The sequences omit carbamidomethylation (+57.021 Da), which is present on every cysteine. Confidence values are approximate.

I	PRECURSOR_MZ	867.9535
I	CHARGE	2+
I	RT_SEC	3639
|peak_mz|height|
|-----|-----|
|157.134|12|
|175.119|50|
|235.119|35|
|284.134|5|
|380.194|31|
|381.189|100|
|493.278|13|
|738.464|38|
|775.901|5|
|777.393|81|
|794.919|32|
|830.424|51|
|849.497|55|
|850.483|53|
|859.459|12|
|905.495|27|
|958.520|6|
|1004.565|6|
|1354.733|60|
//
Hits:
* AISDTDKVKPGLEPHQ (fairly high, 90%)
Elemental formula: C75H123N21O26
Calculated monoisotopic mass: 1733.8948 Da
Share of listed intensity explained: 63%
Bonds covered: 7 of 15
Source protein: Glutathione hydrolase proenzyme (ggt, Q88E09)
Position in protein: 347-362
Species: Pseudomonas putida
Order not fixed by the main ion series: A1-I2, S3-K7, P10-E13
Fragment ions: y3 = 381.189, y7 = 777.393, b13 = 1354.733, b8 = 830.424, internal PH = 235.119, b15++ = 794.919, y8 = 905.495, a2 = 157.134, b9 = 958.520, y9 = 1004.565, y14++ = 775.901, y2 = 284.134

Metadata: Species: Pseudomonas putida KT2440. Peptides were produced with trypsin as the protease. MS instrument: LTQ Orbitrap XL.